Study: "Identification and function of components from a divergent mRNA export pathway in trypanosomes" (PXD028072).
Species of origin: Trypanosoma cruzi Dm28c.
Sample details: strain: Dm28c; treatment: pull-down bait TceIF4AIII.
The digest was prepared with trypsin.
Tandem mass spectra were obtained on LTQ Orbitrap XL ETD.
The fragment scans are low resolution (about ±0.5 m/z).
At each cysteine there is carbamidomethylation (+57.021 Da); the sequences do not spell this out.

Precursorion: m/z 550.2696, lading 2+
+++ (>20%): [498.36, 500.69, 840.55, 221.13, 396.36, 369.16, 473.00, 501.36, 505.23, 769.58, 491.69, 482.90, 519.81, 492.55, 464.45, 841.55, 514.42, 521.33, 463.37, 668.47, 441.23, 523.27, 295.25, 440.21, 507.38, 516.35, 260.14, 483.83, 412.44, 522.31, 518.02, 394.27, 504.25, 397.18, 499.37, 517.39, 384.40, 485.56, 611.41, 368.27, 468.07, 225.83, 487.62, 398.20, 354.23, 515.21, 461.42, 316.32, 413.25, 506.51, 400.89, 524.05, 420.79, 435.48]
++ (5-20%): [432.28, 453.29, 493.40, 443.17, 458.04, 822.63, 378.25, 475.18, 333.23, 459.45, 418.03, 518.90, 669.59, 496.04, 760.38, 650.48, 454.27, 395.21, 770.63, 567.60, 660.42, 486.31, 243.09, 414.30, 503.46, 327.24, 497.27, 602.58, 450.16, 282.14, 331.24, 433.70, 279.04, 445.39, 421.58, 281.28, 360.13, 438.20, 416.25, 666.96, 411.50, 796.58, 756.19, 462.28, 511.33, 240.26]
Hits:
- VCATGLGHER (0.99)
Chemical formula: C44H74N16O15S; Calculated monoisotopic mass: 1098.5240 Da; Precursor error: +0.6 ppm; Intensity explained: 20%; Bonds covered: 7 of 9; Neutral mass: 1098.525 Da
Annotated peaks: b2 260.14, b3 331.24, b4 432.28, y3 441.23, y4 498.36, y4 13C 499.37, y5 611.41, y6-H2O 650.48, y6 668.47, y6 13C 669.59, y7 769.58, y7 13C 770.63, b8 796.58, y8 840.55, y8 13C 841.55